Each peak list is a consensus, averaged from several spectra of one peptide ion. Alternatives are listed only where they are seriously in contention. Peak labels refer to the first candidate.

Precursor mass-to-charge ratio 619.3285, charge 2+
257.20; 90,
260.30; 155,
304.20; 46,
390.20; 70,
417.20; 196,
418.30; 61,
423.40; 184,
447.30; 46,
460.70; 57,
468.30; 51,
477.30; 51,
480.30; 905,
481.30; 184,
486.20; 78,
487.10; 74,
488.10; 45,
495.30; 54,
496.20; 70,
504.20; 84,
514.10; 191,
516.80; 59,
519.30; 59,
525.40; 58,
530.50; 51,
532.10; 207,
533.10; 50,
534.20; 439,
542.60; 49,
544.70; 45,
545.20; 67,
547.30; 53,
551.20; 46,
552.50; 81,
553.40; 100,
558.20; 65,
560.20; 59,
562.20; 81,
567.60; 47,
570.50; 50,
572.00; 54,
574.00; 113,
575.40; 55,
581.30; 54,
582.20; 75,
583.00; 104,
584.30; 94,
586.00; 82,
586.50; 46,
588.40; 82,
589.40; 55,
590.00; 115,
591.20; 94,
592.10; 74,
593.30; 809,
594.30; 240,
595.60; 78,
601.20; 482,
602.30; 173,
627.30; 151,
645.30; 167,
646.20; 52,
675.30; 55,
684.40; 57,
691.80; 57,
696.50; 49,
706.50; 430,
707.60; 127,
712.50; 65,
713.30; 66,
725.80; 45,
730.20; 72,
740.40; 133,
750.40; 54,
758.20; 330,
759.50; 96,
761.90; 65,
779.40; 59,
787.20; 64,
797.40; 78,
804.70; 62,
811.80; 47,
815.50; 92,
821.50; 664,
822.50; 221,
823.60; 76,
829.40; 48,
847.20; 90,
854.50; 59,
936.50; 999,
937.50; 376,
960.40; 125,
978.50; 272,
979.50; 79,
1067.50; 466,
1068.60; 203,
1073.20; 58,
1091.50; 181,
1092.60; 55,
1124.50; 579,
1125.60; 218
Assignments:
- y2, 260.30
- b4, 417.20
- b4 M+1, 418.30
- y3, 423.40
- y4, 480.30
- y4 M+1, 481.30
- b5-H2O, 514.10
- b5, 532.10
- b5 M+1, 533.10
- y9²⁺, 534.20
- y5, 593.30
- y5 M+1, 594.30
- b6-H2O, 627.30
- b6, 645.30
- b6 M+1, 646.20
- y6, 706.50
- y6 M+1, 707.60
- b7-H2O, 740.40
- b7, 758.20
- b8-H2O, 797.40
- b8, 815.50
- y7, 821.50
- y7 M+1, 822.50
- y8, 936.50
- y8 M+1, 937.50
- b9-H2O, 960.40
- b9, 978.50
- b9 M+1, 979.50
- y9, 1067.50
- y9 M+1, 1068.60
- b10, 1091.50
- b10 M+1, 1092.60
- y10, 1124.50
- y10 M+1, 1125.60
Top candidate: LGMDDILGYLK
Reliability: confident, 99%
Modifications: none
Calculated monoisotopic mass: 1236.6424 Da
Backbone bonds with an ion: 10 of 10
Order not shown by the fragments: none

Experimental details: Sample origin: Schizosaccharomyces pombe. Precursor fragmentation: CID. Fragment m/z values are accurate only to about 0.5.